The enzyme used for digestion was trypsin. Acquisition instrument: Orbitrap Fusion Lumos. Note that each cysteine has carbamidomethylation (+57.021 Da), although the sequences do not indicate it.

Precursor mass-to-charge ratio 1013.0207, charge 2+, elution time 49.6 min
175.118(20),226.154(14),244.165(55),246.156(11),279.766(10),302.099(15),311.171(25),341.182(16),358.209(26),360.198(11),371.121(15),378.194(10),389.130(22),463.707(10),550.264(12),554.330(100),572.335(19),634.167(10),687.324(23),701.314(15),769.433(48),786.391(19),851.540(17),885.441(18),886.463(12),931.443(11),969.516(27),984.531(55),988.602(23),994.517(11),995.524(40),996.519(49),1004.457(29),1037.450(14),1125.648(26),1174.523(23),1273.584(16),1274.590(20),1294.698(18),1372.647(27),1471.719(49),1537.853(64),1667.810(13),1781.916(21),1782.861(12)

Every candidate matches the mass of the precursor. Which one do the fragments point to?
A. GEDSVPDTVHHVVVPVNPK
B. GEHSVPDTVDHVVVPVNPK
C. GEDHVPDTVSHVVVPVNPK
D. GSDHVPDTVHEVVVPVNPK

GEDSVPDTVHHVVVPVNPK, labeled A.

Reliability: 99%
Annotated peaks:
mz,ion
226.154,y2-H2O
244.165,y2
302.099,b3
311.171,int PVN
341.182,y3-NH3
358.209,y3
371.121,b4-H2O
389.130,b4
550.264,int PDTVH
554.330,y5
687.324,int PDTVHH
769.433,y14^2+
851.540,y8
931.443,b18-NH3^2+
984.531,y18^2+
988.602,y9
1037.450,b10
1125.648,y10
1174.523,b11
1273.584,b12
1274.590,b12 iso1
1372.647,b13
1471.719,b14
1537.853,y14
1667.810,b16
1781.916,b17